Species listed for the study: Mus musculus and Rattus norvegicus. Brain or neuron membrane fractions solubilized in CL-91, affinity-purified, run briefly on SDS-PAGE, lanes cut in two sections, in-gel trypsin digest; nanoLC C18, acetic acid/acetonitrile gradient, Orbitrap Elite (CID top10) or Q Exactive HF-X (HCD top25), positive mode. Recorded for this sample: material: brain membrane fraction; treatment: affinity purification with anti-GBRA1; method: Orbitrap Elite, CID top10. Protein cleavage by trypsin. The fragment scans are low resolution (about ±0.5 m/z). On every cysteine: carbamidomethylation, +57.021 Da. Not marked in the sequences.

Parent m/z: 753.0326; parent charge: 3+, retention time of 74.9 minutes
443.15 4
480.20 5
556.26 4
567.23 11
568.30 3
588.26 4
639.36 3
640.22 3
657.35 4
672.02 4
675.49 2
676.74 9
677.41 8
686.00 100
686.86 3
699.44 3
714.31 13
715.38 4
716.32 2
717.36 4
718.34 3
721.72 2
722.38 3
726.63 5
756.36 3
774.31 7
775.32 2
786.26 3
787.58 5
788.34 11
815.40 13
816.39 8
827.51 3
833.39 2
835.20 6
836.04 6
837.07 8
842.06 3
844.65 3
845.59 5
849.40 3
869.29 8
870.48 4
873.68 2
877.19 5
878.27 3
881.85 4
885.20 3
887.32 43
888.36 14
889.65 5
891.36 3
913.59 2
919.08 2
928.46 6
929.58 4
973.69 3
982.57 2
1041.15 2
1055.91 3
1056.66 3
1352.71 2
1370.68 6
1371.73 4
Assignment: ISCQVEAVPSEELTFSWFK
Confidence: firm
Alternative assignments: none
Calculated mass: 2256.0773 Da; Share of listed intensity explained: 61%; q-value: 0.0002
Assignments:
443.15 4 unassigned
480.20 5 y3
556.26 4 unassigned
567.23 11 y4
568.30 3 y4 13C
588.26 4 b5
639.36 3 unassigned
640.22 3 unassigned
657.35 4 unassigned
672.02 4 unassigned
675.49 2 unassigned
676.74 9 y11-H2O²⁺
677.41 8 unassigned
686.00 100 y11²⁺
686.86 3 unassigned
699.44 3 unassigned
714.31 13 y5
715.38 4 y5 13C
716.32 2 unassigned
717.36 4 b6
718.34 3 unassigned
721.72 2 unassigned
722.38 3 unassigned
726.63 5 unassigned
756.36 3 unassigned
774.31 7 unassigned
775.32 2 unassigned
786.26 3 unassigned
787.58 5 unassigned
788.34 11 b7
815.40 13 y6
816.39 8 y6 13C
827.51 3 unassigned
833.39 2 unassigned
835.20 6 unassigned
836.04 6 unassigned
837.07 8 unassigned
842.06 3 unassigned
844.65 3 unassigned
845.59 5 unassigned
849.40 3 unassigned
869.29 8 unassigned
870.48 4 unassigned
873.68 2 unassigned
877.19 5 unassigned
878.27 3 unassigned
881.85 4 unassigned
885.20 3 unassigned
887.32 43 b8
888.36 14 b8 13C
889.65 5 unassigned
891.36 3 unassigned
913.59 2 unassigned
919.08 2 unassigned
928.46 6 y7
929.58 4 y7 13C
973.69 3 unassigned
982.57 2 unassigned
1041.15 2 unassigned
1055.91 3 b18²⁺
1056.66 3 unassigned
1352.71 2 unassigned
1370.68 6 y11
1371.73 4 y11 13C